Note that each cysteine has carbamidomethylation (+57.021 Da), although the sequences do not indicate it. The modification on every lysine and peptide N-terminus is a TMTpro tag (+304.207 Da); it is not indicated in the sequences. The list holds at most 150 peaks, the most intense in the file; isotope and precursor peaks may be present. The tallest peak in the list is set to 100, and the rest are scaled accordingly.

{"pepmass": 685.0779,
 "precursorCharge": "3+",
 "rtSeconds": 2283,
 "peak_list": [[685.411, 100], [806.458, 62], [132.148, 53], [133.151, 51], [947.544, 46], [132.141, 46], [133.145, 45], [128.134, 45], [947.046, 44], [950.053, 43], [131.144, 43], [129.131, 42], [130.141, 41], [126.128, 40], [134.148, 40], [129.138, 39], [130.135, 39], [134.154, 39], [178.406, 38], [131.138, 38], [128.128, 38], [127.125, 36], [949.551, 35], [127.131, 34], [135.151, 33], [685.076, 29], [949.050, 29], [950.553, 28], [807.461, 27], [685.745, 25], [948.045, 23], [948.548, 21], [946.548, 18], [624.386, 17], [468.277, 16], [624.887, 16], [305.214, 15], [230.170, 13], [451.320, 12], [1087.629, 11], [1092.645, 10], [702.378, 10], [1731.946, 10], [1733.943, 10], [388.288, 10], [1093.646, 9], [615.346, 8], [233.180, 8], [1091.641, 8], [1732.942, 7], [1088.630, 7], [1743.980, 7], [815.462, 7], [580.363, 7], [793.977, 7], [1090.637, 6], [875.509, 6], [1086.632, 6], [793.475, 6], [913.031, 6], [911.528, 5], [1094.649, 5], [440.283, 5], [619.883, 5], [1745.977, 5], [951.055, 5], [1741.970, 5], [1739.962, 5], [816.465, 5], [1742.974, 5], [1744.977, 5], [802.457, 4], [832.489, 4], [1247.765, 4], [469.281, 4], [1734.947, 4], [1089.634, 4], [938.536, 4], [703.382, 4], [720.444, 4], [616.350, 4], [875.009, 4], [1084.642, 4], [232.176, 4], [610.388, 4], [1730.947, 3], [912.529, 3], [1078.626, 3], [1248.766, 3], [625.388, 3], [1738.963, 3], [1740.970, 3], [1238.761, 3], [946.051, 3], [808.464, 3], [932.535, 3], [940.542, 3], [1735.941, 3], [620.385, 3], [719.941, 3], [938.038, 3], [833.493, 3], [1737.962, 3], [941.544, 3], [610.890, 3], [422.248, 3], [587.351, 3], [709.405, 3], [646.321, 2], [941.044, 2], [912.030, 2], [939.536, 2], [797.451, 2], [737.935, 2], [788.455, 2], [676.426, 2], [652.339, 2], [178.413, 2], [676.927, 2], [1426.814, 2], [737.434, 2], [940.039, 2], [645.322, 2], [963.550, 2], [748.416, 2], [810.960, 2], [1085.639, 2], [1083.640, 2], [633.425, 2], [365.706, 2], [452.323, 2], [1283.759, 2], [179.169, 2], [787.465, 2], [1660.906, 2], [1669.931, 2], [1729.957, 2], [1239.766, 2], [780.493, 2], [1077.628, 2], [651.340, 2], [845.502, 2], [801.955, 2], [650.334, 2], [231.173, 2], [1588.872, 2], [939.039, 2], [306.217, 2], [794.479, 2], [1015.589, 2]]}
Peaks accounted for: 806.458 (y4), 132.148 (tag reporter), 133.151 (tag reporter), 132.141 (tag reporter), 133.145 (tag reporter), 128.134 (tag reporter), 131.144 (tag reporter), 129.131 (tag reporter), 130.141 (tag reporter), 126.128 (tag reporter), 134.148 (tag reporter), 129.138 (tag reporter), 130.135 (tag reporter), 134.154 (tag reporter), 131.138 (tag reporter), 128.128 (tag reporter), 127.125 (tag reporter), 127.131 (tag reporter), 135.151 (tag reporter), 685.076 (prec^3+), 807.461 (y4 M+1), 624.386 (b5^2+), 468.277 (b1), 624.887 (b5^2+ M+1), 305.214 (intact tag), 451.320 (y1), 702.378 (b3), 615.346 (b2), 815.462 (b4), 580.363 (y2), 793.977 (y8^2+ M+1), 793.475 (y8^2+), 440.283 (a1), 619.883 (y5^2+), 816.465 (b4 M+1), 1247.765 (b5), 469.281 (b1 M+1), 703.382 (b3 M+1), 720.444 (y7^2+ M+1), 616.350 (b2 M+1), 1248.766 (b5 M+1), 625.388 (b5^2+ M+2), 1238.761 (y5), 808.464 (y4 M+2), 620.385 (y5^2+ M+1), 719.941 (y7^2+), 587.351 (a2), 709.405 (y3), 797.451 (b4-H2O), 737.935 (b7^2+ M+1), 788.455 (y4-H2O), 676.426 (y6^2+), 676.927 (y6^2+ M+1), 737.434 (b7^2+), 633.425 (internal SLK), 452.323 (y1 M+1), 787.465 (a4), 1239.766 (y5 M+1), 780.493 (internal FSLK), 801.955 (b8^2+), 306.217 (intact tag M+1), 794.479 (y8^2+ M+2)
Interpretation: YFSLKPEEK (0.99)
Formula: C78[13C]21H156N14[15N]6O25
Share of listed intensity explained: 58%
Cleavages seen: 8 of 8
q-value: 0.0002
Protein match: CD2-associated protein (CD2AP, Q9Y5K6)
Location: 361-369
Measured neutral mass: 2052.212 Da

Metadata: This one is from Homo sapiens. The protease here was trypsin. Data were collected with HCD fragmentation on Orbitrap Fusion Lumos.